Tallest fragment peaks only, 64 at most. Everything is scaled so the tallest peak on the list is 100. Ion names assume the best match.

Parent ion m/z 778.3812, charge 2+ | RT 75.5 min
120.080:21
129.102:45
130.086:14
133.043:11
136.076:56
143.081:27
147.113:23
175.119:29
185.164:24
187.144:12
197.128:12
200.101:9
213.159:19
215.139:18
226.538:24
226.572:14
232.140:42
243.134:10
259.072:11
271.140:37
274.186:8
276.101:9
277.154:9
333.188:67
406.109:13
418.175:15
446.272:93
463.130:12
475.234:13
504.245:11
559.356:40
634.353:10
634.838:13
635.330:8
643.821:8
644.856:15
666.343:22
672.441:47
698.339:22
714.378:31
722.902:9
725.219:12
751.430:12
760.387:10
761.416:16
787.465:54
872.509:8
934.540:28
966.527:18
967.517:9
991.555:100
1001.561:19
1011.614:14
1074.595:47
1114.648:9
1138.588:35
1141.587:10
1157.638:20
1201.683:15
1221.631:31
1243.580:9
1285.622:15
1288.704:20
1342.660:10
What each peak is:
175.119 y1 +R
232.140 y2 +G
333.188 y3 +T
446.272 y4 +L
559.356 y5 +I
672.441 y6 +L
787.465 y7 +D
934.540 y8 +F
991.555 y9 +G
1138.588 y10 +M[Oxidation]
1285.622 y11 +M[Oxidation]
143.081 b2 +AA
271.140 b3 +Q
418.175 b4 +M[Oxidation]
1074.595 y10-CH4SO
1221.631 y11-CH4SO
698.339 y12-H2O^2
187.144 internal LT-CO
197.128 internal LT-H2O
200.101 internal AQ
215.139 internal LT
276.101 internal QM[Oxidation]
120.080 F immonium
Likeliest peptide: AAQM[Oxidation]M[Oxidation]GFDLILTGR
ID confidence: 99%
Mass error: -3.6 ppm | Explained intensity: 56% | Bond coverage: 12 of 13 | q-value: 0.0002 | Measured neutral mass: 1554.748 Da | Order taken from the database: none

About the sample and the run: Biological source: Fervidobacterium pennivorans DSM 9078. Sample conditions: strain: DSM 9078; genome: CP003260. For digestion, trypsin was used. Note that the instrument was Orbitrap Exploris 480.